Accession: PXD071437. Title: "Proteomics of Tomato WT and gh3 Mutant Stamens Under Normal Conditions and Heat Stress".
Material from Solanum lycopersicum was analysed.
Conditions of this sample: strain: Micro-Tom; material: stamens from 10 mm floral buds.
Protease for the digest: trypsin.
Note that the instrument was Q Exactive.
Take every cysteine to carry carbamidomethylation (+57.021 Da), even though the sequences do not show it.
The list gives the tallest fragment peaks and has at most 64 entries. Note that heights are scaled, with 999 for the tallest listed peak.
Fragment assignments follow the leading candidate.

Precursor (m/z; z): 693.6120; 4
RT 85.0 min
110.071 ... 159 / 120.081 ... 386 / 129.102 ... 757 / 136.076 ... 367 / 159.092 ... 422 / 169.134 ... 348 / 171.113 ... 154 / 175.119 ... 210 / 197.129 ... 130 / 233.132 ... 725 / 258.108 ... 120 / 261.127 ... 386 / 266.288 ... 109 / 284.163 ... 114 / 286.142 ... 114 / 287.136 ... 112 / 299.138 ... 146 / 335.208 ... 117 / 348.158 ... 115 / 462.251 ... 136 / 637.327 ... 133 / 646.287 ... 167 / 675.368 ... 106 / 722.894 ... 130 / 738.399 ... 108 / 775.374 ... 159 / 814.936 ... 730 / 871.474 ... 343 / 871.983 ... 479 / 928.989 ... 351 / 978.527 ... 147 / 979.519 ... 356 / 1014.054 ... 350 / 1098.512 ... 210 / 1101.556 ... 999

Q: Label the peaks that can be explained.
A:
- H immonium, 110.071
- Y immonium, 136.076
- int(VA), 171.113
- y1, 175.119
- b2-CH4SO, 197.129
- a2, 233.132
- b2, 261.127
- b3-CH4SO, 284.163
- int(AVD), 286.142
- int(GQT), 287.136
- int(PSN), 299.138
- b3, 348.158
- y4, 462.251
- b6, 646.287
- y6, 738.399
- y14 2+, 814.936
- y15 2+, 871.474
- y15 2+ isotope, 871.983
- y16 2+, 928.989
- y17 2+, 978.527
- y18 2+, 1014.054
- y9, 1101.556

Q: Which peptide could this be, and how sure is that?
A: M(ox)ISPSNVAVDIGQTLKPHEYIGMVR [0.99]

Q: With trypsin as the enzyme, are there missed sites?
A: No, none.